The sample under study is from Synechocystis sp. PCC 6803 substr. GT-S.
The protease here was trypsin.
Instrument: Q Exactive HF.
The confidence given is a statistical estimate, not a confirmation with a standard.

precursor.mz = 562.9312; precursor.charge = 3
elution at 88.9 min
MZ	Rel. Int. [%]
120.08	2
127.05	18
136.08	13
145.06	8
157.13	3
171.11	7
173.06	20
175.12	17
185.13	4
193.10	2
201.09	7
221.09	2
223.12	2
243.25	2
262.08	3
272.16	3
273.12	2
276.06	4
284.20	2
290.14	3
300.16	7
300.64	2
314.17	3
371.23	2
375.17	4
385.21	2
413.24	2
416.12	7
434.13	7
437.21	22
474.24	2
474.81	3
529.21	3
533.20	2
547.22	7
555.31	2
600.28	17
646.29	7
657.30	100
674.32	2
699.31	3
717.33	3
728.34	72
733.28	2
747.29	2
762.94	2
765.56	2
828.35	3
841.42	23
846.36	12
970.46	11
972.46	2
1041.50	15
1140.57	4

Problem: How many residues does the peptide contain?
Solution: Length: 16 residues.

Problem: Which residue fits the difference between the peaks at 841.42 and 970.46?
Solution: Observed 129.04, residue mass 129.04, matched to glutamate (E).

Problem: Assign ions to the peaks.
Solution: 175.12 [y1 +R] | 290.14 [y2 +D] | 437.21 [y3 +F] | 600.28 [y4 +Y] | 300.64 [y4++] | 657.30 [y5 +G] | 728.34 [y6 +A] | 841.42 [y7 +I] | 970.46 [y8 +E] | 1041.50 [y9 +A] | 1140.57 [y10 +V] | 173.06 [b2 +GD] | 276.06 [b3 +C] | 434.13 [b5 +SA] | 547.22 [b6 +I] | 646.29 [b7 +V] | 717.33 [b8 +A] | 846.36 [b9 +E] | 273.12 [y2-NH3] | 416.12 [b5-H2O] | 699.31 [b8-H2O] | 828.35 [b9-H2O] | 145.06 [a2] | 157.13 [internal AI-CO] | 171.11 [internal VA] | 185.13 [internal AI] | 193.10 [internal GY-CO] | 201.09 [internal AE] | 221.09 [internal GY] | 262.08 [internal CSA] | 272.16 [internal SAI] | 284.20 [internal AIV] | 300.16 [internal VAE] | 314.17 [internal AEI] | 371.23 [internal SAIV] | 375.17 [internal CSAI] | 385.21 [internal AEIA] | 413.24 [internal IVAE] | 120.08 [F immonium] | 136.08 [Y immonium]

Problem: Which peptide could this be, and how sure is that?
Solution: GDCSAIVAEIAGYFDR
Match confidence: 99%